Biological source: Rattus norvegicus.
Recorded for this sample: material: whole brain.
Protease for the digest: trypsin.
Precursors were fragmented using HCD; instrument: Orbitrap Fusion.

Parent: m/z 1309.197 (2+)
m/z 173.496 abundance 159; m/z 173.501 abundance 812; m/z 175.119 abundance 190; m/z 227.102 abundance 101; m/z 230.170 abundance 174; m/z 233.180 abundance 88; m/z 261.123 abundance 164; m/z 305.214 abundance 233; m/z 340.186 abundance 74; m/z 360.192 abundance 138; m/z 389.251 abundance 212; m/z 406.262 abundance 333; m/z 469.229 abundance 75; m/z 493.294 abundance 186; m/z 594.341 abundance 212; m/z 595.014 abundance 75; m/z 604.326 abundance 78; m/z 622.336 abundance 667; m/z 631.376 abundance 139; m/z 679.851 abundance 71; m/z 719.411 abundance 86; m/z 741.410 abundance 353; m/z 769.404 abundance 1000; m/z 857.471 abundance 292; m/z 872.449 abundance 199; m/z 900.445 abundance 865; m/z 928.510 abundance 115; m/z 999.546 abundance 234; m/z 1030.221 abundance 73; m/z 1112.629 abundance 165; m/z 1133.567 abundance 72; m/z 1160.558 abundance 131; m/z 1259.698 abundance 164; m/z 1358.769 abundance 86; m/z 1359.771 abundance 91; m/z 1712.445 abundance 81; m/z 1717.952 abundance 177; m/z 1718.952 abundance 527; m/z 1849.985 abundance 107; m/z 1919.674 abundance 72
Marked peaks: 175.119 -> y1, 389.251 -> y3, 631.376 -> y5, 857.471 -> y7, 928.510 -> y8, 999.546 -> y9, 1112.629 -> y10, 1259.698 -> y11, 1358.769 -> y12, 1717.952 -> y15, 406.262 -> b1, 493.294 -> b2, 622.336 -> b3, 769.404 -> b4, 900.445 -> b5, 1160.558 -> b7, 604.326 -> b3-H2O, 594.341 -> a3, 741.410 -> a4, 872.449 -> a5, 227.102 -> int PE, 261.123 -> int PY, 340.186 -> int PEL, 360.192 -> int PYV, 469.229 -> int PELE, 719.411 -> int PYVVFI, 305.214 -> tag ion, 1359.771 -> y12 isotope
Call: [TMTpro]-TSEFMPYVVFIAAPELETLR
Match confidence: confident, 99%
Modified residues: a TMTpro tag on the N-terminus
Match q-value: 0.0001
Protein match: Protein associated with LIN7 2, MAGUK p55 family member (Pals2, B5DFE0)
Organism: Rattus norvegicus
Neutral mass: 2616.379 Da
Order not shown by the fragments: P6-Y7, P14-E15, L16-E17, T18-L19